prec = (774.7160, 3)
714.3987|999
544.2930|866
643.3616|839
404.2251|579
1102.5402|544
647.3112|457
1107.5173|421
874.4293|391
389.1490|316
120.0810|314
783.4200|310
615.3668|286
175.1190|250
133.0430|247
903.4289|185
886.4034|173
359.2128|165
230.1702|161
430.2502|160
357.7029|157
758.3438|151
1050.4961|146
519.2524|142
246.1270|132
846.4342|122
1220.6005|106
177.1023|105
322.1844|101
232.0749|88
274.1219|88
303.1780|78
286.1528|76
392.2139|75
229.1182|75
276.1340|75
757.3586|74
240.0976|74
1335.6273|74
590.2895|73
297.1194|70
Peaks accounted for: 714.3987 (b5+) | 544.2930 (b3+) | 643.3616 (b4+) | 404.2251 (y3+) | 1102.5402 (b8+) | 647.3112 (y6+) | 1107.5173 (y10+) | 874.4293 (b6+) | 389.1490 (C(cam)LD internal) | 120.0810 (immonium F) | 615.3668 (a4+) | 175.1190 (y1+) | 133.0430 (immonium C(cam)) | 903.4289 (y8+) | 886.4034 (y8-NH3+) | 359.2128 (b1+) | 230.1702 (whole tag) | 430.2502 (b2+) | 758.3438 (y7-NH3+) | 1050.4961 (y9+) | 519.2524 (y4+) | 246.1270 (C(cam)L-CO internal) | 846.4342 (a6+) | 1220.6005 (y11+) | 232.0749 (AC(cam) internal) | 274.1219 (C(cam)L internal) | 303.1780 (y2+) | 286.1528 (y2-NH3+) | 229.1182 (LD internal) | 276.1340 (FQ internal) | 757.3586 (y7-H2O+) | 1335.6273 (y12+) | 590.2895 (y5+)
Sequences that fit:
#1 (tmt)-EANVAC(cam)LDLGFQQGADTQR, 99%
Elemental formula: C94[13C]4H157N28[15N]O34S
Precursor mass error: -0.5 ppm
Explained intensity: 91%
Backbone bonds with an ion: 17 of 18
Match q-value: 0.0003
Protein's organism: Homo sapiens
Precursor neutral mass: 2321.126 Da

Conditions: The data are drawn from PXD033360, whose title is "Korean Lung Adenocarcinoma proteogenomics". The sample was prepared from Homo sapiens. Conditions of this sample: material: lung tissue; clinical group: never-smoker lung adenocarcinoma without EGFR or ALK alteration; extract: tryptic peptides, high-pH reversed-phase fraction, global proteome; fraction: 5. The enzyme used for digestion was trypsin. Mass spectrometer: Q Exactive. Fragmentation method: HCD.